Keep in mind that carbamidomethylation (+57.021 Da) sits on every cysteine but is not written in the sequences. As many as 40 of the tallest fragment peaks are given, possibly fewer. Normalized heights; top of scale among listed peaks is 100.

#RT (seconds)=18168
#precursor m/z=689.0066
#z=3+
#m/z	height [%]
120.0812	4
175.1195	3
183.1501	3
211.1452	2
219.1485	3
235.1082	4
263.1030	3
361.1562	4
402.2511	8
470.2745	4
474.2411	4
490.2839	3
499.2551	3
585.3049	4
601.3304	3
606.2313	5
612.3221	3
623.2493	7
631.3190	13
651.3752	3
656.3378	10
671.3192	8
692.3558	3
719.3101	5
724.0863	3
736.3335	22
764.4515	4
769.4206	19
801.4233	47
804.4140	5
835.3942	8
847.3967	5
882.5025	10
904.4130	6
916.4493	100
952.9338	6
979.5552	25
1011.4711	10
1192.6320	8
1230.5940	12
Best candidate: DFVM[Oxidation]NLVNSLDIGNDNIR
ID confidence: 99%
Other possibilities: -
Modifications: oxidation on M4; Calculated monoisotopic mass: 2063.9946 Da; Mass error: +1.6 ppm; Matched intensity: 64%; Cleavages seen: 9 of 17; Organism: Homo sapiens; Neutral mass: 2063.998 Da
Assigned peaks:
mz,ion
175.1195,y1
402.2511,y3
631.3190,y5
801.4233,y7
916.4493,y8
263.1030,b2
623.2493,b5
736.3335,b6
835.3942,b7
671.3192,y6-NH3
656.3378,y12-H2O 2+
606.2313,b5-NH3
719.3101,b6-NH3
235.1082,a2
361.1562,VM[Oxidation]N internal
474.2411,VM[Oxidation]NL internal
120.0812,imm. F

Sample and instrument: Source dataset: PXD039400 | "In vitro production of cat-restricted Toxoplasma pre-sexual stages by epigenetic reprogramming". The study's record names Homo sapiens and Toxoplasma gondii RH. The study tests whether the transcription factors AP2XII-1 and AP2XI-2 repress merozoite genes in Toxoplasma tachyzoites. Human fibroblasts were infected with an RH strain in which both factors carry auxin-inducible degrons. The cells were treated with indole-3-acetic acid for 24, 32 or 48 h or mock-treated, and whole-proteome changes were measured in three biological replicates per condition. Recorded for this sample: strain: RH AP2XII-1 mAID / AP2XI-2 mAID; material: infected human foreskin fibroblast cells; genotype: AP2XII-1 and AP2XI-2 conditional double knockdown (auxin-inducible degron); treatment: indole-3-acetic acid (AP2 depletion); time: 48 h; medium: DMEM with 10% fetal bovine serum. The digestion used trypsin. The peptides were measured on Q Exactive HF.